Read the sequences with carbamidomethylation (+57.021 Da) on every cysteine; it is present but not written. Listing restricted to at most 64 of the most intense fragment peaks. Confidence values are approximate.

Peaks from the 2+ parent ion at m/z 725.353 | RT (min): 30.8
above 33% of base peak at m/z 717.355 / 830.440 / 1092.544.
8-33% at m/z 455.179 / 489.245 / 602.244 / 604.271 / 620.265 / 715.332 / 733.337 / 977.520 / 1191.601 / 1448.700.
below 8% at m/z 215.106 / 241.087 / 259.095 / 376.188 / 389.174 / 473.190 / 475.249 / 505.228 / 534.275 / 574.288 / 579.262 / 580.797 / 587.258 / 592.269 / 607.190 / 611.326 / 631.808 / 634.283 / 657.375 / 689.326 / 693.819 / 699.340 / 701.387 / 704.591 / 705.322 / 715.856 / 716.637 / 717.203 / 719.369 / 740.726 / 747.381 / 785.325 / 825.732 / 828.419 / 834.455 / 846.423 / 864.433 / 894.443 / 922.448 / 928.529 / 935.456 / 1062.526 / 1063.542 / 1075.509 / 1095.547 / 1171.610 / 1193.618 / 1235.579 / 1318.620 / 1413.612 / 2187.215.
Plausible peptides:
* EEVDFIIDEANR | very high
Mods: none | Bond coverage: 7 of 11 | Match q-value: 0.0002 | Protein match: Glycerol-3-phosphate dehydrogenase (AM587_10005591, W2GX94) | Residues: 368-379 | Species: Phytophthora nicotianae | Measured neutral mass: 1448.691 Da
Marked peaks:
  489.245 y4
  604.271 y5
  717.355 y6
  830.440 y7
  977.520 y8
  1092.544 y9
  1191.601 y10
  259.095 b2
  473.190 b4
  620.265 b5
  733.337 b6
  846.423 b7
  699.340 y6-18
  1075.509 y9-17
  455.179 b4-18
  602.244 b5-18
  715.332 b6-18
  828.419 b7-18
  376.188 DFI internal

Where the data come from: The sample is from Phytophthora nicotianae. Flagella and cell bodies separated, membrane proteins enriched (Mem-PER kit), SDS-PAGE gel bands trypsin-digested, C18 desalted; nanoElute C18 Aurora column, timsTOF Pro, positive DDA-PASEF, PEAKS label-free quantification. Conditions of this sample: material: zoospore flagella membrane fraction; time: zoospore stage; medium: V8 liquid medium, then 2% water agar for 7 days, zoospores released in water; extract: membrane-enriched (Mem-PER), SDS-PAGE gel band in-gel tryptic digest. Protein digestion was performed with trypsin. Mass spectrometer: timsTOF Pro.